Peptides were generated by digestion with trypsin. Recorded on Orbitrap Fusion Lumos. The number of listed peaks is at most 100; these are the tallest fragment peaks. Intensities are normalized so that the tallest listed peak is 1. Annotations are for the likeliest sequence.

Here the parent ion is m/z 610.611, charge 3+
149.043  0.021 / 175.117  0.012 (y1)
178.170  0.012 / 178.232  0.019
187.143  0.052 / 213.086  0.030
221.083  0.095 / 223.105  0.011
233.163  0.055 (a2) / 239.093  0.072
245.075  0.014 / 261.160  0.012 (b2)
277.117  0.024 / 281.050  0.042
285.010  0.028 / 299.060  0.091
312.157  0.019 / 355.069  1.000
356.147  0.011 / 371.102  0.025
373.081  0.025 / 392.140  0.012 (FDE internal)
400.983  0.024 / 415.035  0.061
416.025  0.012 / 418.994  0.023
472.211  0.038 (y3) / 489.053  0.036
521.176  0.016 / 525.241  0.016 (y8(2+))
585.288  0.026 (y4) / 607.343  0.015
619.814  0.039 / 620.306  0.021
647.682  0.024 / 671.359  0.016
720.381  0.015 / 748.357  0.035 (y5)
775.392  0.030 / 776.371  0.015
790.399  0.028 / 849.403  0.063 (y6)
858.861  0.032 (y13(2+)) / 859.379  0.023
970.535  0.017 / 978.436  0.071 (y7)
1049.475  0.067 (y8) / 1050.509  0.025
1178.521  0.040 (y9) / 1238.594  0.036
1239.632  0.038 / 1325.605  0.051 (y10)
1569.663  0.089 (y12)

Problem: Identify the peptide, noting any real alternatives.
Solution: IFDEFEAETYLC(+57.02)HR
Confidence in the match: 99%
Next best: n/a

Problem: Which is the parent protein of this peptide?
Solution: MOB kinase activator-like 4 (Mob4, Q7K0E3), residues 177 to 190.